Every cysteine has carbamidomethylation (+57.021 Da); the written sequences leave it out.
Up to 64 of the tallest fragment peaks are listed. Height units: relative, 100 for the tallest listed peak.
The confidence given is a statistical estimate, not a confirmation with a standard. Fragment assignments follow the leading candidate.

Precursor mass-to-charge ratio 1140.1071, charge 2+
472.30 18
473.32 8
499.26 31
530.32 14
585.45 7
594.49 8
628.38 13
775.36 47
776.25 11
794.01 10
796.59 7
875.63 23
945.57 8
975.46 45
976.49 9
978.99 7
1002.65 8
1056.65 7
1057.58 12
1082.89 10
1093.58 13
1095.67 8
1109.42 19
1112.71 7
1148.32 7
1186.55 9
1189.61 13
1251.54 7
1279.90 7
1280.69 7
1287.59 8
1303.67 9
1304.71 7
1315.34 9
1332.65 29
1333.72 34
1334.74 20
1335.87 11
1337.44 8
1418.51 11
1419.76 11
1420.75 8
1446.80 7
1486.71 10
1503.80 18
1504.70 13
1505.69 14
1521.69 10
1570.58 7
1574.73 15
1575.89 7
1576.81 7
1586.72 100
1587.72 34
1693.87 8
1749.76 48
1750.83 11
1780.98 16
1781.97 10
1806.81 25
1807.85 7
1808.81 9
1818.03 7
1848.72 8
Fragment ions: y4 at 499.26 | y5 +E at 628.38 | y6 +F at 775.36 | y8 +SI at 975.46 | y10 +TI at 1189.61 | y11 +N at 1303.67 | y14 +PAD at 1586.72 | y14(2+) at 794.01 | y15 +Y at 1749.76 | y15(2+) at 875.63 | b5 at 530.32 | b9 at 976.49 | b16 at 1780.98 | y19-H2O(2+) at 1057.58 | b12-NH3 at 1287.59 | b14-H2O at 1486.71 | y6 M+1 at 776.25 | y14 M+1 at 1587.72 | y15 M+1 at 1750.83 | b16 M+1 at 1781.97
Candidate peptides:
- FVLAVYPADNTISIFEPVQR (confident)
Modifications: none | Calculated monoisotopic mass: 2278.1998 Da | Precursor error: -0.1 ppm | Cleavages seen: 8 of 19 | Protein's organism: Trypanosoma cruzi | Observed mass: 2278.200 Da | Stretches of unproven order: F1-V5, P7-D9, T11-I12, S13-I14, P17-R20

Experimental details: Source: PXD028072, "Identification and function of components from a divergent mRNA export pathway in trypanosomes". The specimen is from Trypanosoma cruzi Dm28c. Recorded for this sample: strain: Dm28c; genotype: wild type. The digesting enzyme was trypsin. Analysis was carried out on LTQ Orbitrap XL ETD. The fragment scans are low resolution (about ±0.5 m/z).